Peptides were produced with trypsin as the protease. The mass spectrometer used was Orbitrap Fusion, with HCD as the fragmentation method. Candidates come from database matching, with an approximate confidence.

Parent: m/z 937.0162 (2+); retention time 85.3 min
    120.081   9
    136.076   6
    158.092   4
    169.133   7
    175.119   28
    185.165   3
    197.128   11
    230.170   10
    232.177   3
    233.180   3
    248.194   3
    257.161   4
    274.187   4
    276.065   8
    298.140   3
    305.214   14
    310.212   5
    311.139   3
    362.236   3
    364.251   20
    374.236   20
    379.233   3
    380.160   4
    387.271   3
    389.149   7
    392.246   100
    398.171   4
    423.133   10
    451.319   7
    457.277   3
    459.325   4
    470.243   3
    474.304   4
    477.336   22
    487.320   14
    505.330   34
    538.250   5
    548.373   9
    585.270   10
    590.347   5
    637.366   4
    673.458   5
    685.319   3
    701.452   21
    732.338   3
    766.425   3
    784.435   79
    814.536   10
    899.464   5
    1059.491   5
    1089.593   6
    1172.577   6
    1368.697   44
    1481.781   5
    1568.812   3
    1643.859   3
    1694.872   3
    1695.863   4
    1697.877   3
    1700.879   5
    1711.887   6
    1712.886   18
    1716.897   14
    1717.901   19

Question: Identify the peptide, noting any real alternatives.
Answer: (+304.21)-SIPVIC(+57.02)DFYSLVR [0.99]

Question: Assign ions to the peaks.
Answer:
ion	m/z
y1	175.119
y2	274.187
y3	387.271
y4	474.304
y5	637.366
y6	784.435
y7	899.464
y8	1059.491
y9	1172.577
y11	1368.697
y12	1481.781
b1	392.246
b2	505.330
b4	701.452
b5	814.536
b7	1089.593
y1-NH3	158.092
y2-NH3	257.161
y4-NH3	457.277
y6-H2O	766.425
b2-H2O	487.320
a1	364.251
a2	477.336
a4	673.458
int. PV-CO	169.133
int. PV	197.128
int. C(+57.02)D	276.065
int. IPV	310.212
int. FY	311.139
int. FYS-H2O	380.160
int. IC(+57.02)D	389.149
int. FYS	398.171
int. C(+57.02)DF	423.133
int. PVIC(+57.02)	470.243
int. PVIC(+57.02)D	585.270
int. PVIC(+57.02)DF	732.338
F immonium	120.081
Y immonium	136.076
intact tag	305.214

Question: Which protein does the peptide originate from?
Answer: Inactive hydroxysteroid dehydrogenase-like protein 1 (Hsdl1, Q4V8B7), residues 37 to 49.